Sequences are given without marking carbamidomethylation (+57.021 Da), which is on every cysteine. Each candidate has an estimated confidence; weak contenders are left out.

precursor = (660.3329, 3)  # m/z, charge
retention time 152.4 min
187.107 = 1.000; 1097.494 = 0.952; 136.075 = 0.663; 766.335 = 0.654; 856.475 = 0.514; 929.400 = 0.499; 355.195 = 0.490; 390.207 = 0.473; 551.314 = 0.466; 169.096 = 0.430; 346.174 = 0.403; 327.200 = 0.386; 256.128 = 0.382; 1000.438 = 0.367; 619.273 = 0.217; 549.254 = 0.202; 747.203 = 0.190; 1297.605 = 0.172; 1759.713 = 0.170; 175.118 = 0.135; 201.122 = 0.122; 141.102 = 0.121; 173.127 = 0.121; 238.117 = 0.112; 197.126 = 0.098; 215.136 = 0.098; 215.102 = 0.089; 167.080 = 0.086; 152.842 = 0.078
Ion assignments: 175.118 (y_1), 390.207 (y_3), 619.273 (y_5), 766.335 (y_6), 929.400 (y_7), 1000.438 (y_8), 1097.494 (y_9), 549.254 (y_9++), 1297.605 (y_11), 215.102 (b_2), 187.107 (a_2), 141.102 (int. PA-CO), 169.096 (int. PA), 173.127 (int. TV-CO), 197.126 (int. VP), 201.122 (int. TV), 215.136 (int. IT), 238.117 (int. PSA-H2O), 256.128 (int. PSA), 355.195 (int. VPSA), 136.075 (Y immonium)
Interpretation: DVPSAVITVPAYFNDSQR - high
Elemental formula: C88H135N23O29; Theoretical neutral mass: 1977.9796 Da; Precursor error: -1.4 ppm; Share of listed intensity explained: 76%; Cleavages seen: 9 of 17; Neutral mass: 1977.977 Da

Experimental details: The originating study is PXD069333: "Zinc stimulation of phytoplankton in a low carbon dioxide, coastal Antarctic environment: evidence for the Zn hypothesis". Sample details: organism: marine phytoplankton community (marine metagenome); material: seawater particulate biomass on GFF filter; setting: coastal Antarctic surface ocean, shipboard incubation; treatment: iron + zinc. Protease for the digest: trypsin. Spectrometer: Orbitrap Fusion.